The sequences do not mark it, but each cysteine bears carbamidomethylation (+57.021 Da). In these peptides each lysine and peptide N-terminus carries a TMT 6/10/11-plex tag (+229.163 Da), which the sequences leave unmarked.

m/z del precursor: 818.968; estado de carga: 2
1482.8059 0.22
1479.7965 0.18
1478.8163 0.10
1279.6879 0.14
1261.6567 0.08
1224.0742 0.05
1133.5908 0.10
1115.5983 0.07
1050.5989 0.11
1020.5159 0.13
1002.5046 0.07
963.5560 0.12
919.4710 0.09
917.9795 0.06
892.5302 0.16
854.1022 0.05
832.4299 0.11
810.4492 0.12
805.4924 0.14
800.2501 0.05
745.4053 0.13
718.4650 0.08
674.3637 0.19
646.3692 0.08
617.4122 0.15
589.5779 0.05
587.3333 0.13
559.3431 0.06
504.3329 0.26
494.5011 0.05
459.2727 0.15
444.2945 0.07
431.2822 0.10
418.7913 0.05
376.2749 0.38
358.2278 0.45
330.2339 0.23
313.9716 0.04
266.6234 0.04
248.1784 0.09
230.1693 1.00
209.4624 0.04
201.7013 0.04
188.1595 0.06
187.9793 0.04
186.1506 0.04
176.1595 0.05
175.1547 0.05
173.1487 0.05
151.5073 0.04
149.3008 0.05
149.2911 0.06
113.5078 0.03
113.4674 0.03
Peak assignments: 230.1693 [tag ion], 330.2339 [a1], 358.2278 [b1], 376.2749 [y1], 431.2822 [a2], 459.2727 [b2], 504.3329 [y2], 559.3431 [a3], 587.3333 [b3], 617.4122 [y3], 646.3692 [a4], 674.3637 [b4], 718.4650 [y4], 745.4053 [b5], 805.4924 [y5], 810.4492 [prec-NH3++], 832.4299 [b6], 892.5302 [y6], 919.4710 [b7], 963.5560 [y7], 1002.5046 [b8-H2O], 1020.5159 [b8], 1050.5989 [y8], 1115.5983 [b9-H2O], 1133.5908 [b9], 1261.6567 [b10], 1279.6879 [y10]
Putative peptide: QTQSASSTLQK (99%)
Mods: only the fixed ones
Elemental formula: C63[13C]8H123N17[15N]2O24
Share of listed intensity explained: 74%
Bond coverage: 10 of 10
Precursor neutral mass: 1635.921 Da
Order not fixed by the main ion series: none

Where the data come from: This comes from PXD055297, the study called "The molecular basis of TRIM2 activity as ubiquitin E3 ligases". The study's record names Homo sapiens and Mus musculus. Sample conditions: method: TMT isobaric labelling, high pH reversed-phase fractionation, nanoLC-MS/MS DDA; fraction: fraction 11. Proteins were proteolysed with trypsin. Fragmentation was done with HCD.